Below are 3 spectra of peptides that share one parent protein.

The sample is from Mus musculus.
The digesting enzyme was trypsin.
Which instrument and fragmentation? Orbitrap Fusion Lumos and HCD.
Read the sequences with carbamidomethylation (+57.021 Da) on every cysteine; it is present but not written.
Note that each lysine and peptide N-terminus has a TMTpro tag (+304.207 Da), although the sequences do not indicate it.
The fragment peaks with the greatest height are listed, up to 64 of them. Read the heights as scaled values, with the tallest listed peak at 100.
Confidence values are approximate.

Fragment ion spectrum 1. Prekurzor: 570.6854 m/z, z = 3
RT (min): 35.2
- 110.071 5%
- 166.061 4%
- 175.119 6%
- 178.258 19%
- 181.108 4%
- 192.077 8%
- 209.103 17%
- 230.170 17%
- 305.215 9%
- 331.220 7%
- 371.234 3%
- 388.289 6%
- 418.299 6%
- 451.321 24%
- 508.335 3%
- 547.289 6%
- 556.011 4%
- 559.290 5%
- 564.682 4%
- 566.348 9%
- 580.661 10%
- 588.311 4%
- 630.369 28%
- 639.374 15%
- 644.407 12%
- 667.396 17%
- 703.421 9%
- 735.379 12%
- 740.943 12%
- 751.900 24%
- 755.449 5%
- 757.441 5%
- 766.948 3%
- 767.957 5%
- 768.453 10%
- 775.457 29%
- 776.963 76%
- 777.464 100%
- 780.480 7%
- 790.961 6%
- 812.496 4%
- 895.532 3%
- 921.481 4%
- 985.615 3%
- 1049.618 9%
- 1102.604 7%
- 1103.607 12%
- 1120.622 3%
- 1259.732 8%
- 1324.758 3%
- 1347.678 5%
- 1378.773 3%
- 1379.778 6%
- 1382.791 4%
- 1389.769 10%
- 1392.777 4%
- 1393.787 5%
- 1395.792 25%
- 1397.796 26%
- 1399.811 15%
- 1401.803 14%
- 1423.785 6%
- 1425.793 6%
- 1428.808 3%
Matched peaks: {"451.321": "y1 +K", "566.348": "y2 +D", "667.396": "y3 +T", "780.480": "y4 +I", "1049.618": "y7 +PAT", "418.299": "b1 +L", "331.220": "b3 2+ +SR", "1259.732": "b9", "630.369": "b9 2+", "644.407": "b3-NH3", "371.234": "b4-NH3 2+", "812.496": "b5-NH3", "564.682": "precursor-H2O 3+", "305.215": "whole tag"}
Peptide call: LSRPATITDK
Confidence: confident, 99%

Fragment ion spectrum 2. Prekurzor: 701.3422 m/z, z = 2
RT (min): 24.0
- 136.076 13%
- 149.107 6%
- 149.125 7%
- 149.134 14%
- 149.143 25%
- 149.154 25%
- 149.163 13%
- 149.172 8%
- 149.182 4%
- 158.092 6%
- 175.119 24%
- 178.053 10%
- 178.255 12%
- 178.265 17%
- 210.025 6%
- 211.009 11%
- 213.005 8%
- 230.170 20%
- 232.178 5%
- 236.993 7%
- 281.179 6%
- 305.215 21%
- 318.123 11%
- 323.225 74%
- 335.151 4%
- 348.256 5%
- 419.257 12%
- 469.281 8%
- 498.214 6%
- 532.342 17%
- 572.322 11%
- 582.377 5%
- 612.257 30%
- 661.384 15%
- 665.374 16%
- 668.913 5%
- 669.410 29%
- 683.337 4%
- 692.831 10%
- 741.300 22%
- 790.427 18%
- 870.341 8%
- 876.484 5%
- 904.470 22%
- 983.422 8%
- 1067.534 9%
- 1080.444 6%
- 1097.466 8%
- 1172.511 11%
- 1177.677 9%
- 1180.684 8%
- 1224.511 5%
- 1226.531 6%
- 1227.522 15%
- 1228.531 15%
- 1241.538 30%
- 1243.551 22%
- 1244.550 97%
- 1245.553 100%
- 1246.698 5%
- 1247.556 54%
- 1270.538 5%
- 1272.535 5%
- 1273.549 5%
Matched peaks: {"175.119": "y1 +R", "335.151": "y2 +C", "498.214": "y3 +Y", "612.257": "y4 +N", "741.300": "y5 +E", "870.341": "y6 +E", "983.422": "y7 +L", "419.257": "b1 +N", "532.342": "b2 +L", "661.384": "b3 +E", "790.427": "b4 +E", "904.470": "b5 +N", "1067.534": "b6 +Y", "158.092": "y1-NH3", "318.123": "y2-NH3", "692.831": "precursor-NH3 2+", "136.076": "imm. Y", "305.215": "whole tag"}
Peptide call: NLEENYCR
Confidence: confident, 99%

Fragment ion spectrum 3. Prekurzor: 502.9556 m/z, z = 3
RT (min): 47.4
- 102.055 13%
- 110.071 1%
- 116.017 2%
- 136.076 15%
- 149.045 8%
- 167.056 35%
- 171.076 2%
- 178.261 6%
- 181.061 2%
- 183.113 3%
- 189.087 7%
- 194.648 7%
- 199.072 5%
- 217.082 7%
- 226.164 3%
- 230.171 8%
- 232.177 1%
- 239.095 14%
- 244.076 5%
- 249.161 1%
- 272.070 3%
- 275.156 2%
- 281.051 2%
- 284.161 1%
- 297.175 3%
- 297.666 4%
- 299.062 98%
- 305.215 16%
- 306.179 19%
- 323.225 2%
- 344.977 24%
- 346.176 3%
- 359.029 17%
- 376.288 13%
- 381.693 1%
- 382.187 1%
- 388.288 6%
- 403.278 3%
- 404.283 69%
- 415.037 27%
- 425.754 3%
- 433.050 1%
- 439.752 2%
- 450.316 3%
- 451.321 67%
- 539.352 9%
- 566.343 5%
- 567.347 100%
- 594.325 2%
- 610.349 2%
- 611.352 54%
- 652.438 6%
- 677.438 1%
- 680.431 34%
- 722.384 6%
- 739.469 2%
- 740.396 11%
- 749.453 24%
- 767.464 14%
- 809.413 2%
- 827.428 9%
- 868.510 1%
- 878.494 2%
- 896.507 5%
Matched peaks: {"451.321": "y1 +K", "226.164": "y1 2+", "611.352": "y2 +C", "306.179": "y2 2+", "740.396": "y3 +E", "827.428": "y4 +S", "404.283": "b1 +V", "567.347": "b2 +Y", "680.431": "b3 +L", "767.464": "b4 +S", "896.507": "b5 +E", "594.325": "y2-NH3", "297.666": "y2-NH3 2+", "722.384": "y3-H2O", "809.413": "y4-H2O", "749.453": "b4-H2O", "878.494": "b5-H2O", "376.288": "a1", "539.352": "a2", "652.438": "a3", "739.469": "a4", "868.510": "a5", "189.087": "SE-CO internal", "199.072": "SE-H2O internal", "217.082": "SE internal", "102.055": "imm. E", "136.076": "imm. Y", "305.215": "whole tag"}
Peptide call: VYLSECK
Confidence: confident, 99%

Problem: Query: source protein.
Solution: Plasminogen (Plg, P20918).

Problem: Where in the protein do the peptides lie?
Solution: VYLSECK (98-104), NLEENYCR (318-325), LSRPATITDK (673-682).

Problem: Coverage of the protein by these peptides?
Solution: 25/812 residues (3%).